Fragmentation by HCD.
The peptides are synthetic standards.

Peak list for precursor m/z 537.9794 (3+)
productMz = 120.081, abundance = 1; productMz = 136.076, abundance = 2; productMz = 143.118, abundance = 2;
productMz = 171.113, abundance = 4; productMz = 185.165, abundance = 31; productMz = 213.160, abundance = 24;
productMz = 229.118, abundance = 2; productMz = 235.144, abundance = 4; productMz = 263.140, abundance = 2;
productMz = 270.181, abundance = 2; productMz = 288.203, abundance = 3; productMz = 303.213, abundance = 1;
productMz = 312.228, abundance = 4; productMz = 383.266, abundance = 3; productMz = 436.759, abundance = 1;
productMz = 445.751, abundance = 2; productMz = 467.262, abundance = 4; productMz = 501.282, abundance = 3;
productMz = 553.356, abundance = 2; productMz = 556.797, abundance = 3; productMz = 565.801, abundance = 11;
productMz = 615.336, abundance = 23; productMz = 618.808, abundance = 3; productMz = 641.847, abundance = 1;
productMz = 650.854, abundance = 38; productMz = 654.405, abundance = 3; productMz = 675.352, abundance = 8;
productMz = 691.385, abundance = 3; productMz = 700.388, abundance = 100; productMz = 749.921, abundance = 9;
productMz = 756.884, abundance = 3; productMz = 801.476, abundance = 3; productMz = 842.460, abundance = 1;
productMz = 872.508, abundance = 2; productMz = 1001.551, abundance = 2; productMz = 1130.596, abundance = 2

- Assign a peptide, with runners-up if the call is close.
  {"LVVAVEEAFTHIKR": "99%"}

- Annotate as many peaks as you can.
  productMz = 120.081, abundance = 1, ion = immonium F; productMz = 136.076, abundance = 2, ion = ?; productMz = 143.118, abundance = 2, ion = int(VA-CO);
productMz = 171.113, abundance = 4, ion = int(VA); productMz = 185.165, abundance = 31, ion = a2; productMz = 213.160, abundance = 24, ion = b2;
productMz = 229.118, abundance = 2, ion = int(VE); productMz = 235.144, abundance = 4, ion = ?; productMz = 263.140, abundance = 2, ion = ?;
productMz = 270.181, abundance = 2, ion = int(VVA); productMz = 288.203, abundance = 3, ion = ?; productMz = 303.213, abundance = 1, ion = y2;
productMz = 312.228, abundance = 4, ion = b3; productMz = 383.266, abundance = 3, ion = b4; productMz = 436.759, abundance = 1, ion = y7++;
productMz = 445.751, abundance = 2, ion = ?; productMz = 467.262, abundance = 4, ion = y12+++; productMz = 501.282, abundance = 3, ion = y8++;
productMz = 553.356, abundance = 2, ion = y4; productMz = 556.797, abundance = 3, ion = y9-H2O++; productMz = 565.801, abundance = 11, ion = y9++;
productMz = 615.336, abundance = 23, ion = y10++; productMz = 618.808, abundance = 3, ion = ?; productMz = 641.847, abundance = 1, ion = y11-H2O++;
productMz = 650.854, abundance = 38, ion = y11++; productMz = 654.405, abundance = 3, ion = y5; productMz = 675.352, abundance = 8, ion = ?;
productMz = 691.385, abundance = 3, ion = y12-H2O++; productMz = 700.388, abundance = 100, ion = y12++; productMz = 749.921, abundance = 9, ion = y13++;
productMz = 756.884, abundance = 3, ion = ?; productMz = 801.476, abundance = 3, ion = y6; productMz = 842.460, abundance = 1, ion = ?;
productMz = 872.508, abundance = 2, ion = y7; productMz = 1001.551, abundance = 2, ion = y8; productMz = 1130.596, abundance = 2, ion = y9